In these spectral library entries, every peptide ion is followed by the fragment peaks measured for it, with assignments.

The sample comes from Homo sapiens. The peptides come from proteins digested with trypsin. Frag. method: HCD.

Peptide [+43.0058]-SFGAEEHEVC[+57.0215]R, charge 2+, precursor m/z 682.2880
120.081	59	Imm-F
129.066	4	int(GA)
129.102	37	?
130.086	3	?
131.045	6	b1
136.076	9	?
145.097	3	?
147.113	7	?
158.093	4	y1-17
173.092	8	int(AE-28)
175.119	23	y1
187.144	9	?
197.128	9	?
201.087	8	int(AE)
205.097	8	int(FG)
207.113	35	?
213.087	4	?
215.139	8	?
235.108	12	?
240.134	4	?
244.165	3	?
246.155	3	?
249.098	4	int(EH-18)
258.109	7	int(GAE)
259.092	6	int(EE)
260.103	23	b2-18
267.109	7	int(EH)
268.166	11	?
275.208	3	?
276.134	8	int(FGA)
278.114	8	b2
292.129	22	?
302.135	9	?
318.108	10	?
318.123	6	y2-17
327.130	4	?
330.130	3	int(AEE)
335.134	43	b3
335.150	28	y2
335.171	4	?
350.663	18	y5(2+)
363.166	5	?
378.140	3	int(EEH-18)
387.150	3	int(GAEE)
387.222	4	?
389.147	6	int(EVC[+57.0215])
396.151	6	int(EEH)
405.177	4	int(FGAE)
406.177	15	b4
415.184	12	y6(2+)
415.218	9	?
434.218	26	y3
455.224	6	?
461.695	4	?
470.700	16	y7-18(2+)
479.706	13	y7(2+)
492.208	3	?
506.222	3	?
510.303	3	?
515.225	17	?
532.283	4	?
534.729	10	y9-18(2+)
543.735	52	y9(2+)
563.260	42	y4
601.329	13	?
608.264	5	y10-18(2+)
617.269	39	y10(2+)
622.262	3	?
625.414	3	?
651.780	8	?
653.252	5	?
660.785	40	?
661.326	6	?
664.770	3	?
673.775	11	p-17(2+)
688.362	12	?
700.320	68	y5
732.364	10	?
752.322	3	?
811.352	8	y6-18
822.388	5	?
829.362	57	y6
835.432	17	?
887.350	4	?
913.337	3	?
928.367	3	?
930.365	5	b8
940.392	10	y7-18
948.514	8	?
958.405	61	y7
1027.449	12	?
1029.442	38	?
1068.450	4	y9-18
1069.443	9	y9-17
1077.558	7	?
1086.463	100	y9
1145.523	9	?
1148.591	8	?
1233.532	8	y10
1249.644	4	?
Estimated confidence: firm, 99%

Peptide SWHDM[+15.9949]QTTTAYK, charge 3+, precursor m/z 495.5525
100.364	5	?
101.071	17	Imm-Q
101.108	5	Imm-K
103.233	6	?
106.317	5	?
110.072	12	Imm-H
111.863	5	?
115.050	10	?
128.683	6	?
129.066	5	?
129.102	60	y1-18
130.066	6	?
130.087	17	y1-17
136.076	48	Imm-Y
143.454	5	?
146.512	6	?
147.113	47	y1
152.882	6	?
153.200	5	?
159.093	11	Imm-W
173.093	10	?
175.751	6	?
185.094	13	?
187.088	11	?
188.148	6	?
190.607	7	?
193.408	6	?
199.028	6	?
200.140	7	?
201.125	6	?
203.103	7	?
215.142	10	?
225.690	6	?
238.437	6	?
246.124	46	a2
248.164	5	?
253.095	10	?
256.132	10	?
257.730	7	?
264.776	9	?
274.121	14	b2
275.152	6	?
302.189	7	?
310.177	67	y2
313.643	12	?
331.240	6	?
337.123	9	b5(2+)
345.637	43	?
356.934	19	?
364.177	6	?
381.212	32	y3
385.487	7	?
387.162	8	?
402.222	11	?
402.811	7	?
411.181	21	b3
416.934	100	?
420.167	7	?
429.171	15	?
434.163	6	?
452.182	7	?
464.191	7	?
467.187	6	?
482.260	58	y4
483.885	10	?
485.781	25	?
526.205	25	b4
527.220	10	?
565.765	7	?
583.308	72	y5
584.324	19	?
597.280	17	?
597.771	15	?
606.287	12	?
673.240	26	b5
675.361	12	?
684.358	28	y6
685.381	12	?
690.815	12	?
716.405	8	?
747.380	9	?
761.420	11	?
788.451	18	?
795.413	10	?
801.321	15	?
847.606	6	?
1106.431	9	?
1113.953	9	?
1494.295	9	?
1496.480	7	?
Estimated confidence: firm, 99%

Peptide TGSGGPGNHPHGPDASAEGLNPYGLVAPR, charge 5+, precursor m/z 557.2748
110.072	1	Imm-H
131.082	6	a2
136.076	8	Imm-Y
143.118	7	int(GL-28)
159.077	11	b2
167.082	1	?
171.113	4	int(GL)
175.120	5	y1
187.072	3	int(DA)
201.088	2	int(AE)
212.140	1	?
228.135	3	int(LN)
233.129	21	int(PY-28)
235.119	2	int(HP)
246.109	2	b3
255.146	12	y2-17
258.109	4	int(AEG)
261.124	6	int(PY)
269.125	1	int(PGN)
270.182	2	int(GLV)
272.173	8	y2
285.157	3	int(GLN)
318.146	10	int(PYG)
326.183	4	y3-17
341.113	2	?
342.143	3	b5-18
343.210	20	y3
403.236	3	?
414.201	1	int(EGLN)
431.230	2	int(PYGL)
436.755	15	y8(2+)
442.279	35	y4
464.202	4	?
470.207	3	?
476.750	4	?
487.882	1	?
493.776	1	y9(2+)
493.884	1	?
520.229	1	?
525.234	2	?
530.301	1	int(PYGLV)
536.901	2	?
542.903	1	b18(3+)
555.364	13	y5
561.912	2	b19(3+)
575.257	1	int(PHGPDA)
582.254	2	?
591.260	2	?
612.385	100	y6
617.265	2	?
625.771	5	b14-18(2+)
628.261	2	?
634.776	8	b14(2+)
654.280	2	?
656.297	2	?
661.289	5	b15-18(2+)
662.789	4	?
670.295	9	b15(2+)
685.283	2	?
689.798	1	?
691.301	4	?
695.801	4	?
698.804	1	?
704.806	15	b16-18(2+)
713.812	10	b16(2+)
719.812	4	?
726.321	2	?
731.318	3	?
734.818	3	?
735.326	4	?
740.325	11	b17-18(2+)
747.321	1	b9-18
749.330	13	b17(2+)
754.329	2	?
763.328	8	?
765.329	5	b9
775.449	25	y7
782.836	1	?
791.839	3	?
804.848	3	b18-18(2+)
805.347	3	b18-18(2+) isotope
811.361	1	?
813.851	7	b18(2+)
819.866	2	?
824.351	3	?
828.363	2	?
833.358	11	b19-18(2+)
842.362	43	b19(2+)
872.502	30	y8
876.892	3	?
884.907	3	?
889.900	2	b20-18(2+)
898.904	8	b20(2+)
919.393	3	?
947.418	2	b21-17(2+)
955.926	7	b21(2+)
986.548	2	y9
997.512	3	?
999.442	3	b11
1056.460	2	b12
Estimated confidence: firm, 99%

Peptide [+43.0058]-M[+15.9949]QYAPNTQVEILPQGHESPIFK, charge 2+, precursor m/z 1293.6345
183.137	3	?
191.049	14	b1
210.369	3	?
212.103	6	int(PN)
255.109	3	b2-64
268.465	3	?
277.623	3	?
285.155	4	?
292.130	5	int(QY)
294.181	6	y2
302.080	9	b2-17
313.150	13	int(PNT)
319.106	28	b2
363.166	6	int(QYA)
391.161	6	?
418.172	3	b3-64
420.122	9	?
423.198	3	?
424.183	3	?
437.149	14	?
441.208	16	int(PNTQ)
445.429	3	?
452.257	4	?
454.174	14	a3
465.143	11	b3-17
466.948	3	?
482.169	31	b3
504.318	12	y4
510.204	4	?
536.180	8	b4-17
540.278	11	int(PNTQV)
549.242	7	int(PQGHE)
553.206	10	b4
556.321	4	?
577.762	3	?
591.350	12	y5
605.420	4	?
621.303	3	?
625.279	5	?
625.552	4	?
636.274	12	int(PQGHES)
645.603	4	?
651.308	4	?
652.294	6	?
654.667	3	?
669.321	15	int(PNTQVE)
711.743	4	?
720.394	7	y6
740.356	4	?
748.114	3	?
765.377	4	?
782.401	13	?
840.127	4	?
846.409	7	?
852.908	3	?
857.451	8	y7
865.353	3	b7
875.586	4	?
886.674	4	?
895.489	9	?
914.471	11	y8
930.674	4	?
958.618	4	?
965.345	3	?
995.686	4	?
1017.536	11	y18(2+)
1049.267	3	?
1072.417	3	?
1090.310	4	?
1121.573	8	y10-18
1123.342	4	?
1130.398	3	?
1139.584	100	y10
1164.285	5	?
1172.070	8	?
1187.609	3	?
1252.672	31	y11
1253.820	4	?
1274.420	4	?
1354.301	4	?
1365.756	18	y12
1390.738	3	?
1392.937	3	?
1412.115	4	?
1440.707	3	?
1494.794	28	y13
1530.762	8	?
1593.850	12	y14
1603.548	3	?
1622.826	5	?
1626.021	4	?
1629.197	5	?
1644.486	4	?
1662.074	3	?
1704.872	5	?
1721.910	4	y15
1819.237	3	?
1822.956	6	y16
1887.951	6	?
1936.975	6	?
Estimated confidence: firm, 99%